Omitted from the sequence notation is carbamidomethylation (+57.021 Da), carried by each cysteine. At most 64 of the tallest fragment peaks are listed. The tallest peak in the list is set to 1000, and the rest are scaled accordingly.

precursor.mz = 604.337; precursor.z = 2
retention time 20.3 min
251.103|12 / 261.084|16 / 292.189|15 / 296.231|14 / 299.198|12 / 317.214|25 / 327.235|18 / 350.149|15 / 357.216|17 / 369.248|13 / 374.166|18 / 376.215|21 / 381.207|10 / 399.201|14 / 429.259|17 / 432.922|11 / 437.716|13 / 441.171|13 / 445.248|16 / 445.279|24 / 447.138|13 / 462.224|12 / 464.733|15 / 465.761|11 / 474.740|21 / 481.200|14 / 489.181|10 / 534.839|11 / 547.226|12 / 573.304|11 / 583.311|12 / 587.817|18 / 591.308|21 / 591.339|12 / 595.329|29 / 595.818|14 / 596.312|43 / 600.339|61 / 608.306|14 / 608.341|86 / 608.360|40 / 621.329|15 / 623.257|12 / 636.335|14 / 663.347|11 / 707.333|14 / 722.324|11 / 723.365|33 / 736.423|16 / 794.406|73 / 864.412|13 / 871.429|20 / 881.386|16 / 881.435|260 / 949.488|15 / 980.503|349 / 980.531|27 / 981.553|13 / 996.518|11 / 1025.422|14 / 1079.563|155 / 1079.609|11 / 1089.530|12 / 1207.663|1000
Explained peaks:
y3 +GLK	317.21
y4 +Q	445.28
y5 +Y	608.34
y6 +D	723.37
y7 +A	794.41
y8 +S	881.44
y9 +V	980.50
y10 +V	1079.56
b3 +KVV	327.24
b6 +SAD	600.34
b9(2+) +YQG	474.74
y5-NH3	591.31
y8-NH3	864.41
b6-NH3	583.31
b8-NH3(2+)	437.72
precursor-H2O(2+)	595.33
precursor-NH3(2+)	595.82
precursor	1207.66
Rank 1: KVVSADYQGLK
Confidence: 99%
Elemental formula: C54H90N14O17
Backbone bonds with an ion: 9 of 10
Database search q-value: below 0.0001
Measured neutral mass: 1206.659 Da
Cleavage: one end was not made by the enzyme

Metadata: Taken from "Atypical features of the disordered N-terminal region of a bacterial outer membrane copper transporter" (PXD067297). The sample is from Caulobacter vibrioides NA1000. Experimental condition: strain: NA1000; medium: PYE. The protein sample was treated with trypsin for digestion. MS/MS acquired on timsTOF Pro.